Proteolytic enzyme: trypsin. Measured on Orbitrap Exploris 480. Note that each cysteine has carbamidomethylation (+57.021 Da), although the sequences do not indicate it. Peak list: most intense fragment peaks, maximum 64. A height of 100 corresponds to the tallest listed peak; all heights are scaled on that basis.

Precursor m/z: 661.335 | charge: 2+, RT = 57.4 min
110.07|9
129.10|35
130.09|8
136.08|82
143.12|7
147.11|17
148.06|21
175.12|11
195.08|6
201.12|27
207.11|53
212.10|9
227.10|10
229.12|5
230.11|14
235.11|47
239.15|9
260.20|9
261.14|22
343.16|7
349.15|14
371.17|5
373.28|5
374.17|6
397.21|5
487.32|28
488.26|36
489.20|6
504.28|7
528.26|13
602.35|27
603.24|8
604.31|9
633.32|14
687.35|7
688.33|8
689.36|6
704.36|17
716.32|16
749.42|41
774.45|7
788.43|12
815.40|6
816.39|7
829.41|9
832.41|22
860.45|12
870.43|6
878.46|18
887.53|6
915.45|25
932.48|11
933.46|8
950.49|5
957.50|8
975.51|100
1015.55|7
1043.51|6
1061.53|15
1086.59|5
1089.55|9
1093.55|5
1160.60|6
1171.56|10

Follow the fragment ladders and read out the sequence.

With m/z 661.335 and charge 2+, the precursor has a neutral mass of 1320.655 Da.

y series, read from the C-terminus, beginning at water plus a proton (19.018):
y1 148.06: +129.04 = E
y2 261.14: +113.08 = L/I
y ion 689.36: +428.22 = an unassigned stretch
y ion 1093.55: +404.19 = an unassigned stretch
From the last y ion to the intact peptide (MH+): 228.11 = possibly D + L/I, or E + V, or M + P

Beginning at a proton (1.007), read the b ions from the N-terminus:
b2 229.12: +228.11 = possibly D + L/I, or E + V, or M + P
b4 504.28: +275.16 = possibly F + K
b5 633.32: +129.04 = E
b6 704.36: +71.04 = A
b7 832.41: +128.05 = Q
b8 933.46: +101.05 = T
b9 1061.53: +128.07 = Q
Remainder from the last b ion to MH+ minus water: 242.12 = possibly E + L/I, or K + N

These singly charged ions give only part of the sequence: [228.11][275.16]EAQTQLE. L = Leu or Ile.

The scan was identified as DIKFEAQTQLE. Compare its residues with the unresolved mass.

Gap 228.11 -> DI (228.111)
Gap 275.16 -> KF (275.163)
The peptide's calculated mass is 1320.656 Da.

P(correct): 0.99
Fragment annotation: 148.06 y1 | 201.12 a2 | 229.12 b2 | 261.14 y2 | 504.28 b4 | 633.32 b5 | 689.36 y6 | 704.36 b6 | 815.40 b7-NH3 | 832.41 b7 | 915.45 b8-H2O | 933.46 b8 | 1043.51 b9-H2O | 1061.53 b9 | 1093.55 y9